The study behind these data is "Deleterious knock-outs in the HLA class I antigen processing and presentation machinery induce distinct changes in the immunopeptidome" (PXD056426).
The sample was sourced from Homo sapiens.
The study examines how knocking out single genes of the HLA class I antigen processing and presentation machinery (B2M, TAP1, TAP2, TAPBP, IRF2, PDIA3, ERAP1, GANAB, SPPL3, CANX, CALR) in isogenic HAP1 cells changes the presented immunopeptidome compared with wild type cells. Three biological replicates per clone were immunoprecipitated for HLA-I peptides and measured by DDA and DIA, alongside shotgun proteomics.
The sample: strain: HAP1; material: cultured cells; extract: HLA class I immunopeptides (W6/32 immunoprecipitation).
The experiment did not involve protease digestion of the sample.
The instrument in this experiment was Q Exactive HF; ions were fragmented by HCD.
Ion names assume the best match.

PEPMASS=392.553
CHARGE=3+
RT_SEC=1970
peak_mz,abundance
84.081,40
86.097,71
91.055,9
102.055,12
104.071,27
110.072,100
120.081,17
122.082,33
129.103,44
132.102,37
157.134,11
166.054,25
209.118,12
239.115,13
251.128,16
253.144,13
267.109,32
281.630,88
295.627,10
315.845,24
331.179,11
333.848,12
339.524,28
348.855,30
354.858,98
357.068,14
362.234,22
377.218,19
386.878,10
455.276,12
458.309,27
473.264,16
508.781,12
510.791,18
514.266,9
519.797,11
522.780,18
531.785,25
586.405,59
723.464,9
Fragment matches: 84.081 K-NH3 immonium | 86.097 L/I immonium | 102.055 E immonium | 110.072 H immonium | 132.102 y1+ | 239.115 a2+ | 267.109 b2+ | 295.627 b4++ | 362.234 y6++ | 386.878 precursor-NH3+++ | 455.276 y7++ | 458.309 y4+ | 510.791 y8-H2O++ | 514.266 b8-NH3++ | 519.797 y8++ | 522.780 b8++ | 586.405 y5+ | 723.464 y6+
What it could be:
* HEWHKRVAL (confidence 0.99)
PTMs: none; Chemical formula: C54H82N18O12; Monoisotopic mass: 1174.6360 Da; Share of listed intensity explained: 47%; Measured neutral mass: 1174.637 Da; Order not fixed by the main ion series: R6-A8